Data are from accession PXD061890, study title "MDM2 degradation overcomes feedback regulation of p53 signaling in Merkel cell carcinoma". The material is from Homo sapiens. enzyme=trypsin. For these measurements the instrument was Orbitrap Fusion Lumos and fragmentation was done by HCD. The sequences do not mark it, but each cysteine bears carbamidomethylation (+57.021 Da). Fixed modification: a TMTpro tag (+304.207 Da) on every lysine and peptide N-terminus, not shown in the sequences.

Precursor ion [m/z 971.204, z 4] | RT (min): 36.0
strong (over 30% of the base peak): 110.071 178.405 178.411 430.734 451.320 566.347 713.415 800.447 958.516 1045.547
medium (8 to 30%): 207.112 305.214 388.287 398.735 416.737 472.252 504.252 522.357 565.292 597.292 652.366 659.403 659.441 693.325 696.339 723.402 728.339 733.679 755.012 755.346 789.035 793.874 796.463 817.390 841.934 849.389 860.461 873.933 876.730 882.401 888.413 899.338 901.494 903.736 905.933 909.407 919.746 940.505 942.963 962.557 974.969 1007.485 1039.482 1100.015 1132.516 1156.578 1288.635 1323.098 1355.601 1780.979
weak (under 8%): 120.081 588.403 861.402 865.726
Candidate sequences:
1. M[+15.9949]TVAHM[+15.9949]WFDNQIHEADTTEDQSGTSFDK | firm, 99%
Calculated monoisotopic mass: 3880.7806 Da
Intensity explained: 59%
Cleavages seen: 18 of 27
Source protein: Sodium/potassium-transporting ATPase subunit alpha-3 (ATP1A3, P13637)
Residues: 376-403
Organism: Homo sapiens
Order not shown by the fragments: M1-V3, F8-D9, N10-Q11, H13-D16, T17-E19
Identified fragments:
110.07,imm(H)
120.08,imm(F)
305.21,intact tag
430.73,b5²⁺
451.32,y1
504.25,b6²⁺
566.35,y2
597.29,b7²⁺
652.37,b3
659.40,b4-CH4SO
713.42,y3
723.40,b4
728.34,b9²⁺
755.01,b16³⁺
755.35,b16³⁺+i
796.46,b5-CH4SO
800.45,y4
849.39,b11²⁺
860.46,b5
901.49,y5
903.74,b20³⁺
905.93,b12²⁺
940.51,y6-H2O
958.52,y6
1045.55,y7
1156.58,y8-NH3
1288.64,y9